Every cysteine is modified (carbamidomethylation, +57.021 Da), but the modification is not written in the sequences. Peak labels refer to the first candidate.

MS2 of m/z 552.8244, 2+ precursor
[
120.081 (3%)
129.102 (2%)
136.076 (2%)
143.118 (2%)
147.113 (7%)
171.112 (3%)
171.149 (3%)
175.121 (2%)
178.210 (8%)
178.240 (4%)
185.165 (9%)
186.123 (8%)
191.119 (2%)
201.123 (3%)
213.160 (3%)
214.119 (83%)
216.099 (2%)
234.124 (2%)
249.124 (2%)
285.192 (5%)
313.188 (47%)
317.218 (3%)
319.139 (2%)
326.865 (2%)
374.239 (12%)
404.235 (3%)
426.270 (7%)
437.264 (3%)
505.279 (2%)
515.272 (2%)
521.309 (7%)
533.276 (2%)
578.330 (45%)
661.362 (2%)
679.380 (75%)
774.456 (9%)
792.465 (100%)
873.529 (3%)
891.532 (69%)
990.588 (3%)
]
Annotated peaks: y1 147.113 | y3 317.218 | y4 374.239 | y5 521.309 | y6 578.330 | y7 679.380 | y8 792.465 | y9 891.532 | y10 990.588 | b2 214.119 | b3 313.188 | b4 426.270 | y1-H2O 129.102 | y7-H2O 661.362 | y8-H2O 774.456 | y9-H2O 873.529 | y9-H2O^2 437.264 | a2 186.123 | a3 285.192 | int. GL-CO 143.118 | int. GL 171.112 | int. VL-CO 185.165 | int. VL 213.160 | int. GFGG 319.139 | F immonium 120.081
Peptide: (+43.01)-AVVLTGFGGLK [good, 85%]; something else [speculative, 15%]
Elemental formula: C51H85N13O14 | Monoisotopic mass: 1103.6339 Da | Matched intensity: 93% | Backbone bonds with an ion: 9 of 10

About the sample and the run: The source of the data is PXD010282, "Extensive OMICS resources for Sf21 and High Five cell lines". The study covers Spodoptera frugiperda and Trichoplusia ni. Sample conditions: strain: High Five; material: cells; extract: tryptic peptides, high pH reversed-phase prefractionated; method: MaxQuant Andromeda peak list, HCD FTMS. Digested with trypsin. Fragment peaks have been charge-reduced to 1+ wherever their charge could be determined.